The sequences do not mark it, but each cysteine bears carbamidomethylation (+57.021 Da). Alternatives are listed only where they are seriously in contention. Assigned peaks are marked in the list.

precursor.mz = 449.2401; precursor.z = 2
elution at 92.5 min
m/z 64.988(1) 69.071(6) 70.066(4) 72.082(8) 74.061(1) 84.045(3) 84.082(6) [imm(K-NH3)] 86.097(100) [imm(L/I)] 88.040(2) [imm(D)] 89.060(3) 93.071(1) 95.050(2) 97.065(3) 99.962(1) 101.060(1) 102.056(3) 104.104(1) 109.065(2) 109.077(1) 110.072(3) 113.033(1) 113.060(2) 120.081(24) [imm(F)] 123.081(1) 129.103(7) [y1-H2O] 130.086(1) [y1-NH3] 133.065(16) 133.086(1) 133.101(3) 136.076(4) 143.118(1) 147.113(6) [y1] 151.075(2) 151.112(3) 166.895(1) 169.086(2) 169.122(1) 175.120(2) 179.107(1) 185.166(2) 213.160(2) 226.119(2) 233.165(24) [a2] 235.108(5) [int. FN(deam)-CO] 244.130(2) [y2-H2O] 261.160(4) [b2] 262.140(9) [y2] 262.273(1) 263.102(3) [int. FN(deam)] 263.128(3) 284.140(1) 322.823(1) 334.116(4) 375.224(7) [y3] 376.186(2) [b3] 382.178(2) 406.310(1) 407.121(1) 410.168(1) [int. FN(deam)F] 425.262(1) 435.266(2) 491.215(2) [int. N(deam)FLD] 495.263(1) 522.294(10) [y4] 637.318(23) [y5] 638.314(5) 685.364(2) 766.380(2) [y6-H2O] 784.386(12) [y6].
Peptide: IFN(deam)FLDK
Confidence: very high, 99%
Molecular formula: C44H64N8O12; Calculated monoisotopic mass: 896.4644 Da; Explained intensity: 68%; Bond coverage: 6 of 6; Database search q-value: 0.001; From protein: Deadenylation-dependent mRNA-decapping factor PAT1 (PAT1, P25644); Taxon: Saccharomyces cerevisiae; Observed mass: 896.466 Da; Order not fixed by the main ion series: none

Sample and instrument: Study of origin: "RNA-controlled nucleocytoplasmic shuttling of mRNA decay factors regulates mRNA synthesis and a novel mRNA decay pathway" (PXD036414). Biological source: Saccharomyces cerevisiae. Proteins were proteolysed with trypsin. Run on Q Exactive, fragmented with HCD.